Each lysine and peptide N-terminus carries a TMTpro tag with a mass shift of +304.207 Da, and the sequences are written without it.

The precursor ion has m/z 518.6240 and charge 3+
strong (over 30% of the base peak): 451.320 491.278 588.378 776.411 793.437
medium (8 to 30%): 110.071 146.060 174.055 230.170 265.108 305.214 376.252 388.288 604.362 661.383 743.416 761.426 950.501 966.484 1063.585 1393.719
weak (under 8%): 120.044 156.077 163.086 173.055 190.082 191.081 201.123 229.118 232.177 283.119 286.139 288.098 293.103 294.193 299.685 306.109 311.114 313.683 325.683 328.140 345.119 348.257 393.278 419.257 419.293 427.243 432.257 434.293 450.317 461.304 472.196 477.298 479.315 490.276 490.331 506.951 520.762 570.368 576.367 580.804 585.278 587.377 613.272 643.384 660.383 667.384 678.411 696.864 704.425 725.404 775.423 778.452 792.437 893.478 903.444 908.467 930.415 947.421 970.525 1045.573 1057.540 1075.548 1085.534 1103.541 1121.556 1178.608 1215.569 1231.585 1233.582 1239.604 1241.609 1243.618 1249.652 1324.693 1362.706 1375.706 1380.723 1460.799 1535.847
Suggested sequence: ADLGDW[Trp->Kynurenin]HK
Probability: 90%
Alternatives: none in contention
Mods: oxidation to kynurenine on W6
Calculated monoisotopic mass: 1552.8495 Da
Error: +0.4 ppm
Explained intensity: 62%
Bond coverage: 7 of 7
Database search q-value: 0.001
Protein match: Titin (Ttn, A2ASS6)
Species: Mus musculus
Peak labels: 110.071 -> H immonium | 173.055 -> int GD | 201.123 -> int DL-28 | 229.118 -> int DL | 286.139 -> int DLG | 305.214 -> cleaved tag | 306.109 -> int DW[Trp->Kynurenin] | 328.140 -> int W[Trp->Kynurenin]H | 348.257 -> a1 | 376.252 -> b1 | 434.293 -> y1-17 | 451.320 -> y1 | 491.278 -> b2 | 570.368 -> y2-18 | 576.367 -> a3 | 580.804 -> y7-18^2+ | 588.378 -> y2 | 604.362 -> b3 | 661.383 -> b4 | 761.426 -> y3-17 | 776.411 -> b5 | 778.452 -> y3 | 893.478 -> y4 | 950.501 -> y5 | 966.484 -> b6 | 1045.573 -> y6-18 | 1063.585 -> y6 | 1075.548 -> a7 | 1085.534 -> b7-18 | 1103.541 -> b7 | 1178.608 -> y7

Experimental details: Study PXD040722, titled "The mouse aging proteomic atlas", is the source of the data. The biological material was derived from Mus musculus. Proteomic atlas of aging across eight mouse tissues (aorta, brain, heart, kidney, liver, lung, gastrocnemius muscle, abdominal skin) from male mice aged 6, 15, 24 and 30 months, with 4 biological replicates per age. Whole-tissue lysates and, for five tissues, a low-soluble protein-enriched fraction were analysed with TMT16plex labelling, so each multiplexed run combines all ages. Sample details: strain: C57BL/6J; genotype: wild type; mixed in run: ages 6, 15, 24 and 30 months. The sample was digested using trypsin. Instrument for these spectra: Orbitrap Fusion Lumos.